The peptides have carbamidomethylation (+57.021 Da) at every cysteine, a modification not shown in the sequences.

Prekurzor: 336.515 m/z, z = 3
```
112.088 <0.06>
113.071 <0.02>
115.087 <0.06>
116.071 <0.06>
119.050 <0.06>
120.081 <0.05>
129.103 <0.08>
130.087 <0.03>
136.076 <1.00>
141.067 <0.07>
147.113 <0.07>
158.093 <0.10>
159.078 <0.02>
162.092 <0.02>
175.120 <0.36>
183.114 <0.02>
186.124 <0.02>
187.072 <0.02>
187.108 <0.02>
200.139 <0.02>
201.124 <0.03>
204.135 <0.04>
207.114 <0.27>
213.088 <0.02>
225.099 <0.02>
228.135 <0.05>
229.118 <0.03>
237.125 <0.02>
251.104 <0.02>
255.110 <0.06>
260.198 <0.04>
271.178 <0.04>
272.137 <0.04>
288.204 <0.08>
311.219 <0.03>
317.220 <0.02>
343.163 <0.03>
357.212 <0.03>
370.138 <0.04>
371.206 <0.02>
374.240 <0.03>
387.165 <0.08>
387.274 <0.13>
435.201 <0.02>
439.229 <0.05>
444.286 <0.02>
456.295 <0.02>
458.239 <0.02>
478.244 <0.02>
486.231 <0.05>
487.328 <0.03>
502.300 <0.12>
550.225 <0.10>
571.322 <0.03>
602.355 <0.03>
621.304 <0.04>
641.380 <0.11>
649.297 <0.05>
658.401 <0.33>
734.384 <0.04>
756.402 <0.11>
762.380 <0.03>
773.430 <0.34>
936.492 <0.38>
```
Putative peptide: AYDRDVLR (firm)
Formula: C43H70N14O14
Calculated monoisotopic mass: 1006.5196 Da
Share of listed intensity explained: 71%
Cleavages seen: 7 of 7
From protein: V-type ATP synthase subunit E (atpE, A0A0B7GQ60)
Observed mass: 1006.523 Da
Peak labels:
* 112.088 = imm(R-17)
* 136.076 = imm(Y)
* 158.093 = y1-17
* 175.120 = y1
* 207.114 = a2
* 271.178 = y2-17
* 272.137 = int(DR)
* 288.204 = y2
* 371.206 = int(RDV)
* 387.165 = int(DRD)
* 387.274 = y3
* 435.201 = int(YDR)
* 486.231 = int(DRDV)
* 502.300 = y4
* 550.225 = int(YDRD)
* 641.380 = y5-17
* 658.401 = y5
* 756.402 = y6-17
* 773.430 = y6
* 936.492 = y7

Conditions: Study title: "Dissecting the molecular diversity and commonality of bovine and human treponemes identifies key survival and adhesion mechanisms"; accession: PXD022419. Protease used: trypsin. Instrument = Q Exactive.